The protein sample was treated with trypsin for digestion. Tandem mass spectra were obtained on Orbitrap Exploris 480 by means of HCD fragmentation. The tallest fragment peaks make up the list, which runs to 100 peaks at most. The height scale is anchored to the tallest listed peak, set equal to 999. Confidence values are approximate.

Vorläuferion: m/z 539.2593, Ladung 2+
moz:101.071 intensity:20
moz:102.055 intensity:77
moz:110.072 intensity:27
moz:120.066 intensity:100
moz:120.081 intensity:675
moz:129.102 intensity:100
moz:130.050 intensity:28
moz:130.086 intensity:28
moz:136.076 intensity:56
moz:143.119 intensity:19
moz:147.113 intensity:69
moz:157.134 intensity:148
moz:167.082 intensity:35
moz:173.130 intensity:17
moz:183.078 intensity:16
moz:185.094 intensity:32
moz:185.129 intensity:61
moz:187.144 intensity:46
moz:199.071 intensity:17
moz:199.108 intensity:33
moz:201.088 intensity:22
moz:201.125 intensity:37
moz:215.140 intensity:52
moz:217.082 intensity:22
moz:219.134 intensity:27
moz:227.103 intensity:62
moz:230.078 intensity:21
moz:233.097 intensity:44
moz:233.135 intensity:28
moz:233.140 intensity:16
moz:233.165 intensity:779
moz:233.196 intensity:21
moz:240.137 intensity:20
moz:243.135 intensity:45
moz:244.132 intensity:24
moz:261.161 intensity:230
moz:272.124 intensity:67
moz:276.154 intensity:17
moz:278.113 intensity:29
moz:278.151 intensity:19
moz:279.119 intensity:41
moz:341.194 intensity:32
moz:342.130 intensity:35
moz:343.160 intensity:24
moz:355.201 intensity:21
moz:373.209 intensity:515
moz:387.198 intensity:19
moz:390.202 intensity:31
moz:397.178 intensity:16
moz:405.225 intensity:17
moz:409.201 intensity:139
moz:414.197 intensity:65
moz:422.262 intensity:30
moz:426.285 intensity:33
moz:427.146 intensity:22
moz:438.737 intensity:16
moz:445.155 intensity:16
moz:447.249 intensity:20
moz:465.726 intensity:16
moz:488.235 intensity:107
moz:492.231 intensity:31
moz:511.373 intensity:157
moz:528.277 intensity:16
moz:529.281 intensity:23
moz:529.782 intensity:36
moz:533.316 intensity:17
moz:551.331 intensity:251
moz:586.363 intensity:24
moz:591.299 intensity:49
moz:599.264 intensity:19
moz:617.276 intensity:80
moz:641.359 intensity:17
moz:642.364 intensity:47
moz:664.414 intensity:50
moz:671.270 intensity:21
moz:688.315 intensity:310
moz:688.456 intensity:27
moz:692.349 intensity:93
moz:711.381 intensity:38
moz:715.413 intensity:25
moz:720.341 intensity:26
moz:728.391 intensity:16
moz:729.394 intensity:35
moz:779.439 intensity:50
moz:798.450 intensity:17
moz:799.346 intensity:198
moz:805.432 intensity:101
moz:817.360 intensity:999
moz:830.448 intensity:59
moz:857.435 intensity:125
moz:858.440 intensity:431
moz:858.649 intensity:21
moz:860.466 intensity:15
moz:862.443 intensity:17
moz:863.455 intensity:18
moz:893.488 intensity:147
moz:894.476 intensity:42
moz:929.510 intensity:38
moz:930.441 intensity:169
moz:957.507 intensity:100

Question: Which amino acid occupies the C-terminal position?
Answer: K (lysine).

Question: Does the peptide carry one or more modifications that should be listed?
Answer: None.

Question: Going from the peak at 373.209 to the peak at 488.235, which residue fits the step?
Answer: It works out to 115.026, which fits aspartate (D) (residue mass 115.027).

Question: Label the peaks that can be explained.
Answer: imm(E) 102.055, imm(F) 120.081, y_1-H2O 129.102, y_1-NH3 130.086, y_1 147.113, int EA-H2O 183.078, int PE-CO 199.108, int EA 201.088, int LE-CO 215.140, int PE 227.103, a_2 233.165, int LE 243.135, b_2 261.161, y_2 276.154, int EDP 342.130, y_3-H2O 355.201, y_3 373.209, b_3 390.202, int EAED 445.155, y_8^2+ 465.726, y_4 488.235, y_5-H2O 599.264, y_5 617.276, y_6 688.315, y_7-H2O 799.346, y_7 817.360, y_8 930.441

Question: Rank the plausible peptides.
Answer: FLEAEDPEK 0.99

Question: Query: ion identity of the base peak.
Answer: m/z 817.360 is identified as y_7, representing the last 7 residues (EAEDPEK), charge 1+.

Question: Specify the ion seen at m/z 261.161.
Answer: The m/z 261.161 peak is b_2, meaning the first 2 residues (FL), charge 1+.

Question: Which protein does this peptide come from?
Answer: ATP-dependent Clp protease proteolytic subunit (clpP, A0A1M4X140, Desulfofundulus australicus), residues 51 to 59; the same sequence is also encoded elsewhere (other genes: 2).

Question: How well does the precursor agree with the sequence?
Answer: The error is +1.3 ppm, given a calculated m/z of 539.2586.